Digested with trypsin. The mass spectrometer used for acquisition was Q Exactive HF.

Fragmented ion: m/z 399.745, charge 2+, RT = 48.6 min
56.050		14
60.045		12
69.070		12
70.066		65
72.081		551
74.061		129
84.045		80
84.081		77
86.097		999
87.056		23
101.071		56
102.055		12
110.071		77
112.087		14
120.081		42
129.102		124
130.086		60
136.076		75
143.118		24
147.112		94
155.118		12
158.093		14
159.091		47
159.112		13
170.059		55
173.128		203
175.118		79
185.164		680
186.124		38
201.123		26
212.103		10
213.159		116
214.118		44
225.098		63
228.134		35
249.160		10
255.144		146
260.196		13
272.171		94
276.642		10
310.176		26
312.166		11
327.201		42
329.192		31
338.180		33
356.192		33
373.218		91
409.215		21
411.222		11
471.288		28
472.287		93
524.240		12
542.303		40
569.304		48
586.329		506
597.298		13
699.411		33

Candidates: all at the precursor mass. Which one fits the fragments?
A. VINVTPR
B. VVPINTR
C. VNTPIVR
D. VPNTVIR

Answer A: VINVTPR. Matches among the b and y ions: 8 for A, 2 for B, 3 for C and 2 for D.

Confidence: near certain
Peak labels: [(86.097, "imm. L/I"), (185.164, "a2"), (72.081, "imm. V"), (586.329, "y5"), (173.128, "internal VT-CO"), (255.144, "y2-NH3"), (74.061, "imm. T"), (213.159, "b2"), (272.171, "y2"), (472.287, "y4"), (373.218, "y3"), (175.118, "y1"), (70.066, "imm. P"), (569.304, "y5-NH3"), (214.118, "internal NV"), (327.201, "b3"), (186.124, "internal NV-CO"), (228.134, "y4-NH3++"), (356.192, "y3-NH3"), (699.411, "y6"), (201.123, "internal VT"), (310.176, "b3-NH3"), (87.056, "imm. N"), (112.087, "imm. R-NH3"), (158.093, "y1-NH3")]